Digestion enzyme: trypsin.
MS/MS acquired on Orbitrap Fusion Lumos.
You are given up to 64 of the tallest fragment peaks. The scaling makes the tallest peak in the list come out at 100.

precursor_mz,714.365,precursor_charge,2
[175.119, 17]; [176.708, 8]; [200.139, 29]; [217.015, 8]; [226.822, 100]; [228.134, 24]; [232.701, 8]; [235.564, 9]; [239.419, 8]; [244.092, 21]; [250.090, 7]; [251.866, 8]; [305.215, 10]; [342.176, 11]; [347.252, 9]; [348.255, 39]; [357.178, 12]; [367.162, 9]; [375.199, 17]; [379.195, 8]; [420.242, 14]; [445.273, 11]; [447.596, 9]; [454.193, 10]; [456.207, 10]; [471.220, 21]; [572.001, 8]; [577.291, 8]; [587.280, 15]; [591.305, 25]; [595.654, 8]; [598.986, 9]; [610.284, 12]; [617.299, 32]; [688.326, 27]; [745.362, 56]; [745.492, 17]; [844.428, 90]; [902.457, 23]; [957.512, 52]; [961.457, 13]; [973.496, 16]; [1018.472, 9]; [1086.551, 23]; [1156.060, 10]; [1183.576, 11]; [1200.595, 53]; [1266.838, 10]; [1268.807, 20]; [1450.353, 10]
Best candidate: NLNEIVQANQER
Est. probability: 99%
Other contenders: none
PTMs: none | Share of listed intensity explained: 47% | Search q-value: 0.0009 | Protein's organism: Bdellovibrio bacteriovorus | Neutral mass: 1426.715 Da
Fragment annotation:
- 175.119: y1
- 200.139: a2
- 228.134: b2
- 244.092: internal NE
- 342.176: b3
- 357.178: internal LNE
- 454.193: b4-NH3
- 471.220: b4
- 617.299: y5
- 745.362: y6
- 844.428: y7
- 957.512: y8
- 1086.551: y9
- 1183.576: y10-NH3
- 1200.595: y10